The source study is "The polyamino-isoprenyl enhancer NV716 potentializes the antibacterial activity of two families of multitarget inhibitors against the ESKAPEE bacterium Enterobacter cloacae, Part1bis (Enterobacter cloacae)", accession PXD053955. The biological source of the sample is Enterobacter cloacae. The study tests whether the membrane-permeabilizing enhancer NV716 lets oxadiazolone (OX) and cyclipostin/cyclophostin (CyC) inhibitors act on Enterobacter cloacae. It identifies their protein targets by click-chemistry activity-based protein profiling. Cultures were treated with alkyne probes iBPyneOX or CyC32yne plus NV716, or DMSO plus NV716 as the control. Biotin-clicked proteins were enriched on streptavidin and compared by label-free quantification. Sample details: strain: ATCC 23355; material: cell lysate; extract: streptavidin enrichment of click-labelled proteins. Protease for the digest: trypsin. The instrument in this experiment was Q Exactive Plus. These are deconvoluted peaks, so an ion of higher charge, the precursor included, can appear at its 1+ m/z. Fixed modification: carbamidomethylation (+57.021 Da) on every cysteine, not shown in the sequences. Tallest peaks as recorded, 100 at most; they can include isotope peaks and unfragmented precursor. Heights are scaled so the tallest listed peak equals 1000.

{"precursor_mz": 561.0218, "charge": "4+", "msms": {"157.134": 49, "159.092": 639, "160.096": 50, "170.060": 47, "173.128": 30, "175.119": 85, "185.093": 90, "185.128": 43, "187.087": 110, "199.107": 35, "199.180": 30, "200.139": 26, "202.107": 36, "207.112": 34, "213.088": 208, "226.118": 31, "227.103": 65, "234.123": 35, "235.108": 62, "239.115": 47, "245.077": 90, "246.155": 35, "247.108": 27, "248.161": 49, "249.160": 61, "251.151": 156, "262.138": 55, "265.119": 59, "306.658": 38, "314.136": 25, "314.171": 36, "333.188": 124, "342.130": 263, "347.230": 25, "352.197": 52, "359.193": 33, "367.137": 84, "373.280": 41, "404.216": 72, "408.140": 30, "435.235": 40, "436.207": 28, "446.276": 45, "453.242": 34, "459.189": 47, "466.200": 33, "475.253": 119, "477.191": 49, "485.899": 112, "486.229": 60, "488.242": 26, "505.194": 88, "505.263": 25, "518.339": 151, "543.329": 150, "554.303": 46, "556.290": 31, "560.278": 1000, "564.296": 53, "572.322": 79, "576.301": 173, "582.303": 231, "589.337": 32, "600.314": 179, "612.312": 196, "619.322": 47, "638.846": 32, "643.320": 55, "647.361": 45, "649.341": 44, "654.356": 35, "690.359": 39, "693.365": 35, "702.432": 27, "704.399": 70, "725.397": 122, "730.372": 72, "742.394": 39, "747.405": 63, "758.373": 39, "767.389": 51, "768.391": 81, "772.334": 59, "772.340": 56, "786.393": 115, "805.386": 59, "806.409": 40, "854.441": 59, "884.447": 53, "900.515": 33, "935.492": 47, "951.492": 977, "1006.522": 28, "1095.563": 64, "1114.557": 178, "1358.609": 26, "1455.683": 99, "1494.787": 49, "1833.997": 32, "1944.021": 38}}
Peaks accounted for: y2 262.138, y4 404.216, y5 475.253, y6 612.312, y6++ 306.658, y7 725.397, y8 854.441, y9 951.492, y10 1114.557, y12 1358.609, y13 1455.683, y13+++ 485.899, b2 251.151, b3 352.197, b4 453.242, b5 600.314, b6 786.393, b4-H2O 435.235, b5-H2O 582.303, b6-H2O 768.391, a5 572.322, int(PD-CO) 185.093, int(PE-CO) 199.107, int(PD) 213.088, int(PE) 227.103, int(HT) 239.115, int(DE) 245.077, int(PDE) 342.130, int(DEY) 408.140, int(PDEY) 505.194, int(PEIHAA) 619.322, imm(W) 159.092, imm(W) isotope 160.096
Best candidate: LHTTFWPDEYPEIHAAADK (99%)
Mods: none
Monoisotopic mass: 2240.0538 Da
Share of listed intensity explained: 52%
Cleavages seen: 14 of 18
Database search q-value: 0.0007
Precursor neutral mass: 2240.058 Da
Order not fixed by the main ion series: L1-H2, D8-E9, D18-K19